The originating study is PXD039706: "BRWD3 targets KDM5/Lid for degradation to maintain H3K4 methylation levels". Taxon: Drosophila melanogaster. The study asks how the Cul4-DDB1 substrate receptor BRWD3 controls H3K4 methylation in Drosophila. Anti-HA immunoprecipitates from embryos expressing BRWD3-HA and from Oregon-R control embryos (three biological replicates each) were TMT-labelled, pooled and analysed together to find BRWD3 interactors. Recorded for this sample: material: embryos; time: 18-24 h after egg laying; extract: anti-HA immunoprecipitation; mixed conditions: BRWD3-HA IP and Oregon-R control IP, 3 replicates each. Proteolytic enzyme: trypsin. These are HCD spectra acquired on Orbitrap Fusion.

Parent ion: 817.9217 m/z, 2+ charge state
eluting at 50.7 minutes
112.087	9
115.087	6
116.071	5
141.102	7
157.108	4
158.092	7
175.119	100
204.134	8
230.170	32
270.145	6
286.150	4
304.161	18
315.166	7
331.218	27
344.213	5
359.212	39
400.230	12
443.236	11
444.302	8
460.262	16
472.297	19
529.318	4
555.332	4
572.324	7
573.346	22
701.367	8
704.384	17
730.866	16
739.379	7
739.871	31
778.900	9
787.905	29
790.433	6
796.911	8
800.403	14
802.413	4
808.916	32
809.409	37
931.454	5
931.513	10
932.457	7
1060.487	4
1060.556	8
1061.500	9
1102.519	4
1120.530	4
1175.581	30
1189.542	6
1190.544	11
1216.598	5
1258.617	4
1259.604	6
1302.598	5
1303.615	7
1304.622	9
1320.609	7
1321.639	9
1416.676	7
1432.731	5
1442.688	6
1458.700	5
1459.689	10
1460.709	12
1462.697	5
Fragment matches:
ion	m/z
immonium R-NH3	112.09
y1-H2O	157.11
y1-NH3	158.09
y1	175.12
tag ion	230.17
internal ER	286.15
y2	331.22
b1	359.21
y3-NH3	443.24
a2	444.30
y3	460.26
b2	472.30
b3-H2O	555.33
b3	573.35
b4	704.38
b10++	730.87
precursor-H2O++	808.92
precursor-NH3++	809.41
y7	931.45
b6	931.51
b7	1060.56
b8	1175.58
y10-H2O	1258.62
y10-NH3	1259.60
b9	1304.62
Candidate sequences: {"[+229.1629]-ELTMNIEDERR": "confident, 99%"}
Molecular formula: C64[13C]4H116N19[15N]O24S
Matched intensity: 59%
Cleavages seen: 9 of 10
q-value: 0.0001
Observed mass: 1633.829 Da
Residues whose order the peaks leave open: N5-I6